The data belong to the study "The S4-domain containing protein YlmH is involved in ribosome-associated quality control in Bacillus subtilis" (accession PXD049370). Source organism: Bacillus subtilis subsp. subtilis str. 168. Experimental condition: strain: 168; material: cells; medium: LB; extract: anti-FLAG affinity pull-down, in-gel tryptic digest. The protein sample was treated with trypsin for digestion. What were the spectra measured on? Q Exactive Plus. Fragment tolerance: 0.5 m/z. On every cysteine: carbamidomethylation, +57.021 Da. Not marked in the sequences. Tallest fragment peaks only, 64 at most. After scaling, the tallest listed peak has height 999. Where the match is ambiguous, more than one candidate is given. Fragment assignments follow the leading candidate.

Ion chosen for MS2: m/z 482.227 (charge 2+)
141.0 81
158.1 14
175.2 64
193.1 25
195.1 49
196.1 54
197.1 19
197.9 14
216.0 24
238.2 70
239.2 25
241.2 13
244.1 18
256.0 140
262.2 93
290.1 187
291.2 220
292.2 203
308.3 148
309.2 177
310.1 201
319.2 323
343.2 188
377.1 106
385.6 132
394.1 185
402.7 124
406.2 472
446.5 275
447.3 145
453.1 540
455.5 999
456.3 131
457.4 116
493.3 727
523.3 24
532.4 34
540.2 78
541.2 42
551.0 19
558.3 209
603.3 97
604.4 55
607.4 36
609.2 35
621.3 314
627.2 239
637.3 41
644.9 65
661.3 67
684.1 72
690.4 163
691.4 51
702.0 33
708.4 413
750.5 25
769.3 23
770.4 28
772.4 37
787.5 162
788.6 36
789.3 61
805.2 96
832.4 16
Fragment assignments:
175.2: y1
262.2: y2
319.2: y3
406.2: y4
493.3: y5
621.3: y6
708.4: y7
343.2: b3
558.3: b5
789.3: b8
158.1: y1-NH3
603.3: y6-H2O
690.4: y7-H2O
238.2: b2-H2O
772.4: b8-NH3
Best candidate: [Formyl]-LNSQSSGSR (fairly high)
Theoretical neutral mass: 962.4417 Da | Matched intensity: 37% | Bonds covered: 7 of 8 | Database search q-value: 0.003 | Protein: Ribonuclease R (rnr, O32231) | Residues: 116-124 | Taxon: Bacillus subtilis | Neutral mass: 962.439 Da